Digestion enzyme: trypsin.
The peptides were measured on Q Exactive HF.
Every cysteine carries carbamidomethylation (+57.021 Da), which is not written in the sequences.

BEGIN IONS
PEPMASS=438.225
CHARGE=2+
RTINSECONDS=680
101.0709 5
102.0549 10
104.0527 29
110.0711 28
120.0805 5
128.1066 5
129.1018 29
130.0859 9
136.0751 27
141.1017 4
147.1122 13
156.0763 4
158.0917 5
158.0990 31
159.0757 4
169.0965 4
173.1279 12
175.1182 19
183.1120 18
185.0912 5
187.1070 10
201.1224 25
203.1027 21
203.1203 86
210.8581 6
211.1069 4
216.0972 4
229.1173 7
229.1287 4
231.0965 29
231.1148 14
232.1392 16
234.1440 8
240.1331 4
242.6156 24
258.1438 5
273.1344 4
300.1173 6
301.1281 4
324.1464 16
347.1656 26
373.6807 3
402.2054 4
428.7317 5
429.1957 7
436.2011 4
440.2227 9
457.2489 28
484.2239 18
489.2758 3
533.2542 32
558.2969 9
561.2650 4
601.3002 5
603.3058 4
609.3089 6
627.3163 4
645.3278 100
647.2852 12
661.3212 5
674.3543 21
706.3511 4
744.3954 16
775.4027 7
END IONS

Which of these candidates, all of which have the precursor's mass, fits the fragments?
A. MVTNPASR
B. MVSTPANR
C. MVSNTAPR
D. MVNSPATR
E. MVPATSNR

Option B: MVSTPANR.

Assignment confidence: very high, 99%
Assigned peaks: y_1 = 175.1182, y_4 = 457.2489, y_4 2+ = 229.1287, y_5 = 558.2969, y_6 = 645.3278, y_7 = 744.3954, b_2 = 231.1148, y_1-NH3 = 158.0917, y_4-NH3 = 440.2227, y_6-H2O = 627.3163, a_2 = 203.1203, Imm-M = 104.0527